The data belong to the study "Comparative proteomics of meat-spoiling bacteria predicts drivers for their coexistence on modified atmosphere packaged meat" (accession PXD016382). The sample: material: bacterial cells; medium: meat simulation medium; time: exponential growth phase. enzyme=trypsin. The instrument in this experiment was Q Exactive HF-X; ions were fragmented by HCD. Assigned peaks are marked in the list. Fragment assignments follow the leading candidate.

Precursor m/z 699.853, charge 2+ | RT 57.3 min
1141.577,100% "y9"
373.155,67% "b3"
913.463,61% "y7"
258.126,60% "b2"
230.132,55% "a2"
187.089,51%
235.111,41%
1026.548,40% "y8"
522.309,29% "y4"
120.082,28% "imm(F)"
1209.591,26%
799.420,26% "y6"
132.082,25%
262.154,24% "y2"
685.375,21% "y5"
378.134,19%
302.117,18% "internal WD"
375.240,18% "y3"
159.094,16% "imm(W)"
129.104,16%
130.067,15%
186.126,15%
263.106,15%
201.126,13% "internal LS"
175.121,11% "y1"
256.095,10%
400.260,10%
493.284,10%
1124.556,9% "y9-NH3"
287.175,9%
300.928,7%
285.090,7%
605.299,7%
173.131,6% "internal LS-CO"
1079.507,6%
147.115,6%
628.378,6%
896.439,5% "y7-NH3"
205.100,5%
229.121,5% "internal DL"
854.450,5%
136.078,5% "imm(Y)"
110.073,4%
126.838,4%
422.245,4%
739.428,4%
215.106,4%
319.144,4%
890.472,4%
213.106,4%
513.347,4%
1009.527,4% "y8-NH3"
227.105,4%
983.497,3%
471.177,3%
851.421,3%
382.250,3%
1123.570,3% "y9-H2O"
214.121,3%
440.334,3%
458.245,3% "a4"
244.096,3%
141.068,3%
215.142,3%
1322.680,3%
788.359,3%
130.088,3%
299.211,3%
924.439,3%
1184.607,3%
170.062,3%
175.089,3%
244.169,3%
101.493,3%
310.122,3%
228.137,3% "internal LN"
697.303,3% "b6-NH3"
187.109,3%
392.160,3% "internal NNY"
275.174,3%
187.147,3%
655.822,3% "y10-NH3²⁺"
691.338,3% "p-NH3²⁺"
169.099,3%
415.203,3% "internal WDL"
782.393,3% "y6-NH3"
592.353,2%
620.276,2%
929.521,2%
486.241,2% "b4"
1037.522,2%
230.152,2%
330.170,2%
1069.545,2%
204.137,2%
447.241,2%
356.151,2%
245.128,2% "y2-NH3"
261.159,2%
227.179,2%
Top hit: AWDLNNYFLSR (very strong, 99%)
Chemical formula: C65H91N17O18 | Measured neutral mass: 1397.691 Da
Likely also present: DFDLTGKIPEEDFVAFQK (3+), giving y1 147.115, b2 263.106, y2 275.174, b3 378.134, y3 422.245, y4 493.284, y5 592.353, y7 854.450, b8 890.472, y8 983.497, y10 1209.591, y11 1322.680